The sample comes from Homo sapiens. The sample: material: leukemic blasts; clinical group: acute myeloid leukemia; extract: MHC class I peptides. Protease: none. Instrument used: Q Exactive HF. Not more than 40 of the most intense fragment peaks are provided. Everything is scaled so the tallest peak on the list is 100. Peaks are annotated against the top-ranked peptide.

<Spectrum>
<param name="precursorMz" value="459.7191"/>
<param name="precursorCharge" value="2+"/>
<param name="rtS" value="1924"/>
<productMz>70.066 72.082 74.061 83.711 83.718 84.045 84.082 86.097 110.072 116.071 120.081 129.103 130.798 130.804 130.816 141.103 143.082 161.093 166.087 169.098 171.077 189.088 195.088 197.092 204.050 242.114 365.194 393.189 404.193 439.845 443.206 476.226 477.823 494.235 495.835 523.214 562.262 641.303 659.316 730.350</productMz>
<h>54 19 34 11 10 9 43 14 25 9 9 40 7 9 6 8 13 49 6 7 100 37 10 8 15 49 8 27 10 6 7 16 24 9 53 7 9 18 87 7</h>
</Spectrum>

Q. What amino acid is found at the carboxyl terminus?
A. Phenylalanine, written F.

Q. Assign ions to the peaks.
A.
70.066  P immonium
74.061  a_1
110.072  H immonium
120.081  F immonium
141.103  int AP-28
161.093  a_2
166.087  y_1
169.098  int AP
171.077  b_2-18
189.088  b_2
195.088  int GH
242.114  b_3-18
393.189  int PTGH
404.193  y_3
443.206  y_4-18
494.235  int PTGHT
562.262  y_5
641.303  y_6-18
659.316  y_6
730.350  y_7

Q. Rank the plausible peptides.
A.
1. TSAPTGHTF: 0.99